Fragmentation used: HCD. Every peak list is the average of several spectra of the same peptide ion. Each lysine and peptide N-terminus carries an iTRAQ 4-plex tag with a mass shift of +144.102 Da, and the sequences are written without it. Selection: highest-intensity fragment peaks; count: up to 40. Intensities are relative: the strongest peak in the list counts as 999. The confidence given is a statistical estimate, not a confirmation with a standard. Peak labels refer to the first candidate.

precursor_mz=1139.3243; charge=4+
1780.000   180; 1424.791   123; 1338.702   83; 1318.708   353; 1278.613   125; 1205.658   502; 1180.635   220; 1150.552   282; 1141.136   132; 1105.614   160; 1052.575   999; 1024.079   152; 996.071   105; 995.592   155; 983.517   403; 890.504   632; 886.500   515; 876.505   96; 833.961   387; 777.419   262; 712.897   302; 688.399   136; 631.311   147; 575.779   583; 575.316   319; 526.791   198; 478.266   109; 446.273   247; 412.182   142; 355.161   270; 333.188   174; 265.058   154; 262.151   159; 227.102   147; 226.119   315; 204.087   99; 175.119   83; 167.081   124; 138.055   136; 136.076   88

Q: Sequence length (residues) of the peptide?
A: It has 41 residues.

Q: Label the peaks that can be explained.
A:
136.08 → imm(Y)
175.12 → y(1)
226.12 → int PQ
227.10 → int EP
262.15 → y(2)
265.06 → int PS(+79.97)
333.19 → y(3)
355.16 → int EPQ
412.18 → int PQEG
446.27 → y(4)
478.27 → y(9)-H3PO4²⁺
526.79 → y(10)-H3PO4²⁺
575.32 → y(5)
575.78 → y(10)²⁺
631.31 → int PLGYAE
688.40 → y(6)
712.90 → b(11)²⁺
777.42 → b(12)²⁺
833.96 → b(13)²⁺
886.50 → y(8)
890.50 → b(14)²⁺
995.59 → b(6)
1024.08 → b(17)²⁺
1052.58 → y(10)-H3PO4
1105.61 → b(18)²⁺
1141.14 → b(19)²⁺
1150.55 → y(10)
1180.64 → y(12)-H3PO4
1205.66 → b(20)²⁺
1278.61 → y(12)
1318.71 → b(22)²⁺
1338.70 → y(14)-H3PO4
1424.79 → b(11)
1780.00 → b(14)

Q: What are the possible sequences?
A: RGVHKEGSLGDELLPLGYAEPEPQEGASAGAPS(+79.97)PTLELASR, probability 98%

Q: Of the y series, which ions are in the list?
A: y1, y2, y3, y4, y5, y6, y8, y10 and y12.

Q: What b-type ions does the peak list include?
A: b6, b11, b12, b13, b14, b17, b18, b19, b20 and b22.

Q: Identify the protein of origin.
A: BTB/POZ domain-containing protein KCTD12 (Kctd12, Q6WVG3), residues 146 to 186.

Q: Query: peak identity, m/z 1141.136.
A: The peak at m/z 1141.136 is the ion b(19)²⁺, which here means the first 19 residues (RGVHKEGSLGDELLPLGYA), charge 2+.